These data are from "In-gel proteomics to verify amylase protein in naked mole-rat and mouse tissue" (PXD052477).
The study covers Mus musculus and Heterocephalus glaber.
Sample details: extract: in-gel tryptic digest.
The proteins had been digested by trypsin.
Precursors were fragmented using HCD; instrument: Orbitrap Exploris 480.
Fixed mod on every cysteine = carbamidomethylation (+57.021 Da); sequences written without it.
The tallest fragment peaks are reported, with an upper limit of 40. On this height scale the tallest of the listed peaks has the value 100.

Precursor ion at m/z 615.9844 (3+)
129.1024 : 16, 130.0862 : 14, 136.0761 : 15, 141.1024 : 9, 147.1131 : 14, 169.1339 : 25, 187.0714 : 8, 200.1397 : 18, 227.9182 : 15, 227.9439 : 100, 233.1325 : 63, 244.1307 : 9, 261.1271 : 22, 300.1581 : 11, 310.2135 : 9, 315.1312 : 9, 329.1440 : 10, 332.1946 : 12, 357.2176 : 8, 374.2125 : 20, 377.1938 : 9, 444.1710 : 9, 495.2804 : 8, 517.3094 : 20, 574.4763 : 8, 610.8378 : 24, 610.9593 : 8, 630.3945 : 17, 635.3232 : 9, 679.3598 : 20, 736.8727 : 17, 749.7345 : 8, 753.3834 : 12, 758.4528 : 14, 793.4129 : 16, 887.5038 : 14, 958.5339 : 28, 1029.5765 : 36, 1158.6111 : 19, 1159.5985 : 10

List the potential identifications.
* M[Oxidation]LIDAQEAAEQLGKNAK - high, 99%

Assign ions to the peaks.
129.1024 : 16 y1-H2O, 130.0862 : 14 y1-NH3, 136.0761 : 15 n/a, 141.1024 : 9 n/a, 147.1131 : 14 y1, 169.1339 : 25 n/a, 187.0714 : 8 internal-DA, 200.1397 : 18 y2-H2O, 227.9182 : 15 n/a, 227.9439 : 100 n/a, 233.1325 : 63 a2, 244.1307 : 9 n/a, 261.1271 : 22 b2, 300.1581 : 11 internal-IDA, 310.2135 : 9 b3-CH4SO, 315.1312 : 9 internal-DAQ, 329.1440 : 10 internal-AQE, 332.1946 : 12 y3, 357.2176 : 8 n/a, 374.2125 : 20 b3, 377.1938 : 9 n/a, 444.1710 : 9 internal-DAQE, 495.2804 : 8 n/a, 517.3094 : 20 y5, 574.4763 : 8 n/a, 610.8378 : 24 n/a, 610.9593 : 8 n/a, 630.3945 : 17 y6, 635.3232 : 9 y12-NH3++, 679.3598 : 20 y13++, 736.8727 : 17 y14++, 749.7345 : 8 n/a, 753.3834 : 12 b7-CH4SO, 758.4528 : 14 y7, 793.4129 : 16 y15++, 887.5038 : 14 y8, 958.5339 : 28 y9, 1029.5765 : 36 y10, 1158.6111 : 19 y11, 1159.5985 : 10 n/a

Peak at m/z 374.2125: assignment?
m/z 374.2125: b3, the first 3 residues (MLI), charge 1+.